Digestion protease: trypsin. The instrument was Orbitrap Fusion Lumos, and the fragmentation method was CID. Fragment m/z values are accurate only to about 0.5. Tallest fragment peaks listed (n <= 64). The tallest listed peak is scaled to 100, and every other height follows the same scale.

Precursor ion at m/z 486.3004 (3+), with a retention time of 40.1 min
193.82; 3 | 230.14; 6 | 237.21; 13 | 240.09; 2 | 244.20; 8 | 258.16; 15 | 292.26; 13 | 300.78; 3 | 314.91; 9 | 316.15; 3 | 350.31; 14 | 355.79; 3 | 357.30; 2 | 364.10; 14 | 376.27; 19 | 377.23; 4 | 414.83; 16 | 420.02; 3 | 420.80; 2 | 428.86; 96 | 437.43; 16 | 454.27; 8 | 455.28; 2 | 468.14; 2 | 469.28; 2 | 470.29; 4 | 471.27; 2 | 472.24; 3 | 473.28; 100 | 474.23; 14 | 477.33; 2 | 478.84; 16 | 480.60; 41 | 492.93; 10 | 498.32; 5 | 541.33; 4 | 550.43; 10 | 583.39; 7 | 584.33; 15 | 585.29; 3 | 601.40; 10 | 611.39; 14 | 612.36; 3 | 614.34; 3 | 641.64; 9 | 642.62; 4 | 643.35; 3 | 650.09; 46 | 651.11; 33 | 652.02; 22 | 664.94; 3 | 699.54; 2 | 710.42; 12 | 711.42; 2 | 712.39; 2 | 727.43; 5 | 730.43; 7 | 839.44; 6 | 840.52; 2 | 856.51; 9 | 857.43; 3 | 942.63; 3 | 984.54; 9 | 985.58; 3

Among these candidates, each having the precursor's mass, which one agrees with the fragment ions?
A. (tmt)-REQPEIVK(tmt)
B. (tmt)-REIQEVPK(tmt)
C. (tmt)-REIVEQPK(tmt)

Final answer: C, (tmt)-REIVEQPK(tmt). Ion types: b and y; matched: 7 for A, 12 for B and 19 for C.

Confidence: high
Explained peaks: 237.21: y2++, 258.16: b2++, 314.91: b3++, 364.10: b4++, 376.27: y1, 377.23: y1 13C, 428.86: b5++, 473.28: y2, 474.23: y2 13C, 480.60: precursor-H2O+++, 492.93: b6++, 498.32: b2-NH3, 541.33: b7++, 583.39: y3-H2O, 584.33: y3-NH3, 585.29: y3-NH3 13C, 601.40: y3, 611.39: b3-NH3, 612.36: b3-NH3 13C, 710.42: b4-NH3, 711.42: b4-NH3 13C, 727.43: b4, 730.43: y4, 839.44: b5-NH3, 840.52: b5-NH3 13C, 856.51: b5, 857.43: b5 13C, 942.63: y6, 984.54: b6, 985.58: b6 13C